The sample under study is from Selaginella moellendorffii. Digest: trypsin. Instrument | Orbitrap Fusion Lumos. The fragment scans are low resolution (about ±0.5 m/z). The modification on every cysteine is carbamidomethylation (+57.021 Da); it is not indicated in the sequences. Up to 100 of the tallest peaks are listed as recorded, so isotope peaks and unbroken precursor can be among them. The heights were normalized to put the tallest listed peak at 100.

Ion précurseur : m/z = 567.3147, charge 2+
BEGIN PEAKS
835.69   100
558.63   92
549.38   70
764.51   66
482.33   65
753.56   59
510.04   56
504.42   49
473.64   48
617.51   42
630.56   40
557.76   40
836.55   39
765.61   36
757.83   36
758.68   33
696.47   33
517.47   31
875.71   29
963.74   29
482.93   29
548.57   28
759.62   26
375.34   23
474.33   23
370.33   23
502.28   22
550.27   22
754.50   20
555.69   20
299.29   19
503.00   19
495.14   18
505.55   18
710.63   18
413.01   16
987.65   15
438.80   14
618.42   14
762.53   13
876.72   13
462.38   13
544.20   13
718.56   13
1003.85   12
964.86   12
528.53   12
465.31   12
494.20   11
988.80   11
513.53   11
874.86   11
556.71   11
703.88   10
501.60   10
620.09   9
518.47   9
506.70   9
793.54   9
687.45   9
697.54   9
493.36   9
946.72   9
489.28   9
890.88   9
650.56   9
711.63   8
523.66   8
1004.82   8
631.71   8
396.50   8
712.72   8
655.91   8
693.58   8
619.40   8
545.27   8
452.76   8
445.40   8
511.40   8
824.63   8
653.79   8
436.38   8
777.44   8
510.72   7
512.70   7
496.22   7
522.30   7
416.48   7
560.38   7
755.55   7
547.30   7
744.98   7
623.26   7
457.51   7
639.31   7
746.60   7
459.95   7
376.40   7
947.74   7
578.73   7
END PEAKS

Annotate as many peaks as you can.
299.29 b3+; 370.33 b4+; 375.34 y3+; 376.40 y3+ isotope; 504.42 y4+; 505.55 y4+ isotope; 517.47 b5+; 518.47 b5+ isotope; 558.63 p-H2O++; 617.51 y5+; 618.42 y5+ isotope; 630.56 b6+; 631.71 b6+ isotope; 746.60 y6-H2O+; 764.51 y6+; 765.61 y6+ isotope; 835.69 y7+; 836.55 y7+ isotope; 946.72 y8-NH3+; 947.74 y8-NH3+ isotope; 963.74 y8+; 964.86 y8+ isotope; 987.65 b9+; 988.80 b9+ isotope

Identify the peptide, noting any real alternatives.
{"GLQAFLEDLK": "99%"}

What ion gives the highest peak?
Assignment for m/z 835.69: y7+, i.e. the last 7 residues (AFLEDLK), charge 1+.

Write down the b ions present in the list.
b3, b4, b5, b6 and b9.

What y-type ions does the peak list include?
y3, y4, y5, y6, y7 and y8.

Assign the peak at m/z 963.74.
The signal at m/z 963.74 is annotated y8+: the last 8 residues (QAFLEDLK), charge 1+.